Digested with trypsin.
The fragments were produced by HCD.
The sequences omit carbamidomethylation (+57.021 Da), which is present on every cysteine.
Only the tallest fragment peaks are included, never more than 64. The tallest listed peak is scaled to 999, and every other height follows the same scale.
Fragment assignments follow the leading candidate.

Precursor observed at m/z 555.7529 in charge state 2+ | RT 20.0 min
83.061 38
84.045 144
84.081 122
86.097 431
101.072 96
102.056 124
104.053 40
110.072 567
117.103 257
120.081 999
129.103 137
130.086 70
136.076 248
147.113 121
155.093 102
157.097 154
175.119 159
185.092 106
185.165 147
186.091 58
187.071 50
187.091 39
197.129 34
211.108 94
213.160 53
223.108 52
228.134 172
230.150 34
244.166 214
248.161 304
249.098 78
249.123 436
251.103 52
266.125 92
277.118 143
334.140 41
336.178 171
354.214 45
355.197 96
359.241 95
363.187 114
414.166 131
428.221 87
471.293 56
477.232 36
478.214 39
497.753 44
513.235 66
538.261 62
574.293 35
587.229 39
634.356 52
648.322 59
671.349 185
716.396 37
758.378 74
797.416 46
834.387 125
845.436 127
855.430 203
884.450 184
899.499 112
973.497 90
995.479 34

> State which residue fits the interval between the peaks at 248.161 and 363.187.
Gap: 115.026 | Match: asparagine (N) with deamidation | Residue mass: 115.027

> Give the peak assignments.
m/z 147.113: y1 +K
m/z 248.161: y2 +T
m/z 363.187: y3 +N[Deamidated]
m/z 478.214: y4 +D
m/z 648.322: y6 +GL
m/z 834.387: y8 +GE
m/z 277.118: b2 +FE
m/z 334.140: b3 +G
m/z 129.103: y1-H2O
m/z 130.086: y1-NH3
m/z 230.150: y2-H2O
m/z 249.123: a2
m/z 84.045: Imm-E-H2O
m/z 84.081: Imm-K-NH3
m/z 86.097: Imm-L/I
m/z 102.056: Imm-E
m/z 120.081: Imm-F

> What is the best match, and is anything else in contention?
FEGEGLDN[Deamidated]TK
Estimated confidence: 99%

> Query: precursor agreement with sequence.
m/z calculated: 555.7511. Resulting error: +3.2 ppm.